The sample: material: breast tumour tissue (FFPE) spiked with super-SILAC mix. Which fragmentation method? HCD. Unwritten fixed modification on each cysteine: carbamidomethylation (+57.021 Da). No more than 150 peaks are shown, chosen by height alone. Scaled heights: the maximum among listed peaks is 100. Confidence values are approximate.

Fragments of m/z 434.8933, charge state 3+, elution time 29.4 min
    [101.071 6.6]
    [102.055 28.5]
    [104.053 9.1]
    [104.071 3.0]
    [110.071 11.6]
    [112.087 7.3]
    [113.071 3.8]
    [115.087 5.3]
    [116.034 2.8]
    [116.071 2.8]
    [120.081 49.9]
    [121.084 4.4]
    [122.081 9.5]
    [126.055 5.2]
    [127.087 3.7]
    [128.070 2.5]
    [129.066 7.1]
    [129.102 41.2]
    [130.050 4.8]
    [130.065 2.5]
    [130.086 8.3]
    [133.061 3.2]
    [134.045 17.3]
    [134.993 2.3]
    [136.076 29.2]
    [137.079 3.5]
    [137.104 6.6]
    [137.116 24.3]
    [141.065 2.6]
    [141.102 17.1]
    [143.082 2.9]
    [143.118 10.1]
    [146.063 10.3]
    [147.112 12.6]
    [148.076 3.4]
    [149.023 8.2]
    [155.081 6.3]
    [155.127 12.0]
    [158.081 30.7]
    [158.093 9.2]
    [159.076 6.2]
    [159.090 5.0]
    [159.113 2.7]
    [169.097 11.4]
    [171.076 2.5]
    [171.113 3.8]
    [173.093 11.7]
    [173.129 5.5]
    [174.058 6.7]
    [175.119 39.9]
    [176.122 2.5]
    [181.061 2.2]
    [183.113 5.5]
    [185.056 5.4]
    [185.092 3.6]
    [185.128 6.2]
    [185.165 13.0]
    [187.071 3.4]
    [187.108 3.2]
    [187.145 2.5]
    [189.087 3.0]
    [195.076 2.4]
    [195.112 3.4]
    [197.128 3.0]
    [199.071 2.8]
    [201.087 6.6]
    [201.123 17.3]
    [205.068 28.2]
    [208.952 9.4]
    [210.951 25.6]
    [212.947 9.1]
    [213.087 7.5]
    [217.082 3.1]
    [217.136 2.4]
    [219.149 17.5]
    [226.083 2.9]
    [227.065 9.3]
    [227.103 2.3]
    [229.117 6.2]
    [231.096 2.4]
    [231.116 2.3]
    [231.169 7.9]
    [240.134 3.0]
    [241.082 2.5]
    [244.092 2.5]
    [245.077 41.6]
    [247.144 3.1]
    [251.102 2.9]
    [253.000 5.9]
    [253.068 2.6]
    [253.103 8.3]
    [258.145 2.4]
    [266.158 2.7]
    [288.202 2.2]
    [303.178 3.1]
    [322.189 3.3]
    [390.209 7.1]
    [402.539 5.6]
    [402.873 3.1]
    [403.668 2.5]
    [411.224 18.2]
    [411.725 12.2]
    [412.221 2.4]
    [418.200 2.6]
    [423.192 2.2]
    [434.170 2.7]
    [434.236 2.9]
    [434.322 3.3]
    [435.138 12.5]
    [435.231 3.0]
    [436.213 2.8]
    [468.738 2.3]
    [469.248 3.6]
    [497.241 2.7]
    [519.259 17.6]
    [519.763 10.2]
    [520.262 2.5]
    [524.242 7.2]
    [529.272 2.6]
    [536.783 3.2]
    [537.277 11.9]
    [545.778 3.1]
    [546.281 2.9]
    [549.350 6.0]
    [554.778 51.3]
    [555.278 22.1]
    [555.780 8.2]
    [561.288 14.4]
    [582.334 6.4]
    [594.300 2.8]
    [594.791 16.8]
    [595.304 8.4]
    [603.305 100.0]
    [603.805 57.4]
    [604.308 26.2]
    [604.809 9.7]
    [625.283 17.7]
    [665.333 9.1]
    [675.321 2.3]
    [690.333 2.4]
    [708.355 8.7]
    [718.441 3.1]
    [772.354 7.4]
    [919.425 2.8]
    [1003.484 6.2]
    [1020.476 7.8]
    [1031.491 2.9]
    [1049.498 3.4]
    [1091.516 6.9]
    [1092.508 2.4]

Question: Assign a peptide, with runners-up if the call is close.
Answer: PPATDRQFSGAR
Assignment confidence: almost certain, 99%

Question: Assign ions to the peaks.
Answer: 101.071 imm. Q, 112.087 imm. R-17, 120.081 imm. F, 121.084 imm. F+i, 158.093 y1-17, 175.119 y1, 176.122 y1+i, 195.112 b2, 303.178 y3, 390.209 y4, 402.539 y11^3, 402.873 y11^3+i, 411.224 y7^2, 411.725 y7^2+i, 468.738 y8^2, 519.259 y9^2, 519.763 y9^2+i, 520.262 y9^2+2i, 537.277 y5, 545.778 y10-18^2, 546.281 y10-18^2+i, 554.778 y10^2, 555.278 y10^2+i, 555.780 y10^2+2i, 594.300 y11-18^2, 594.791 y11-17^2, 603.305 y11^2, 603.805 y11^2+i, 604.308 y11^2+2i, 604.809 y11^2+3i, 665.333 y6, 1020.476 y9-17, 1091.516 y10-17